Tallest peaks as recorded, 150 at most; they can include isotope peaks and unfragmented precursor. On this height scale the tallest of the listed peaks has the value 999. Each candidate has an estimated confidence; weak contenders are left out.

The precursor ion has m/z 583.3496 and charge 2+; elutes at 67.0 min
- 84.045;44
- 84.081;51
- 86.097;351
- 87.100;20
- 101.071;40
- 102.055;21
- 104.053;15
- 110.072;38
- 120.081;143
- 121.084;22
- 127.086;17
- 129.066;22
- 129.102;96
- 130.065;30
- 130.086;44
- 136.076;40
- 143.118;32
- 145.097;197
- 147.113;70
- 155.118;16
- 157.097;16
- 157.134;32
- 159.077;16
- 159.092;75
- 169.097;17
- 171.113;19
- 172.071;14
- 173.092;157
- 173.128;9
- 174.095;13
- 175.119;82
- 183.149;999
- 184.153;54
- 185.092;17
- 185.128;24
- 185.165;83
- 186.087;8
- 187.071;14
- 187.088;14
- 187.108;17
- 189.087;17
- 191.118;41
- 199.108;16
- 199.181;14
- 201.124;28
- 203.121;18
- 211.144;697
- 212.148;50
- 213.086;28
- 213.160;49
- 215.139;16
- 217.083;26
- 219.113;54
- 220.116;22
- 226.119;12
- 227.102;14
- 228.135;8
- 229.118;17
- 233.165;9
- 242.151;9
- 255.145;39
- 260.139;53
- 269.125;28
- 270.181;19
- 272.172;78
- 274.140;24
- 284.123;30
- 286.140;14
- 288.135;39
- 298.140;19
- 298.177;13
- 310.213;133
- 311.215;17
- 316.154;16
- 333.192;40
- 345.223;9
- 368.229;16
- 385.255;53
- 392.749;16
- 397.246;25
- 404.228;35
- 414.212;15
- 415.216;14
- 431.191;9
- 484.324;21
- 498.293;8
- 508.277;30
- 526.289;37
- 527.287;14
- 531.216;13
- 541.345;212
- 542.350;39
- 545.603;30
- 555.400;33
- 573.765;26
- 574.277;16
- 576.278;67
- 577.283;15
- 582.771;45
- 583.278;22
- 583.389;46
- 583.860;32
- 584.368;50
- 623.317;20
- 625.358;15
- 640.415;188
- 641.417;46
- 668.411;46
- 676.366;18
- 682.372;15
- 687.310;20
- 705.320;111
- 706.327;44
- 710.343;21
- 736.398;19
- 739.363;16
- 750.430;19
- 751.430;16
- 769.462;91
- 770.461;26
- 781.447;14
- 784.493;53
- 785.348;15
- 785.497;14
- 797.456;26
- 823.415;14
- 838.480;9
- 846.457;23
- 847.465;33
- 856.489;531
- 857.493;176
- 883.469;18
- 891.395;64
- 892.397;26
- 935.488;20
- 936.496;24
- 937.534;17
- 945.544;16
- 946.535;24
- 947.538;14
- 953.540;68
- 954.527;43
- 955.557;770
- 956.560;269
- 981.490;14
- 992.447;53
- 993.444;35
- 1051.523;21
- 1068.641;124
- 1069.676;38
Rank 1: PIVSEVGVLPR
ID confidence: 0.99
Not ruled out: none found
Precursor mass error: -1.7 ppm
Explained intensity: 64%
Bonds covered: 10 of 10
Source protein: Polyribonucleotide nucleotidyltransferase (pnp, A0A9W6GSX5)
Precursor neutral mass: 1164.685 Da
Labelled peaks:
175.119  y1 +R
272.172  y2 +P
385.255  y3 +L
484.324  y4 +V
541.345  y5 +G
640.415  y6 +V
769.462  y7 +E
856.489  y8 +S
955.557  y9 +V
1068.641  y10 +I
211.144  b2 +PI
310.213  b3 +V
397.246  b4 +S
526.289  b5 +E
625.358  b6 +V
682.372  b7 +G
781.447  b8 +V
255.145  y2-NH3
368.229  y3-NH3
838.480  y8-H2O
508.277  b5-H2O
183.149  a2
498.293  a5
129.102  int. VG-CO
157.097  int. VG
169.097  int. VS-H2O
185.165  int. IV-CO
187.108  int. VS
189.087  int. SE-CO
201.124  int. EV-CO
213.160  int. IV
217.083  int. SE
229.118  int. EV
270.181  int. GVL
286.140  int. EVG
415.216  int. VSEV
84.045  E-H2O immonium
86.097  L/I immonium
102.055  E immonium
87.100  L/I immonium 13C
184.153  a2 13C
212.148  b2 13C
311.215  b3 13C
527.287  b5 13C
542.350  y5 13C
641.417  y6 13C
770.461  y7 13C
857.493  y8 13C
956.560  y9 13C

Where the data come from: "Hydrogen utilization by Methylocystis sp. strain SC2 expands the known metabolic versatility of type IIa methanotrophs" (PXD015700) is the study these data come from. Source organism: Methylocystis hydrogenophila. The digest was prepared with trypsin. Instrument for these spectra: Q Exactive.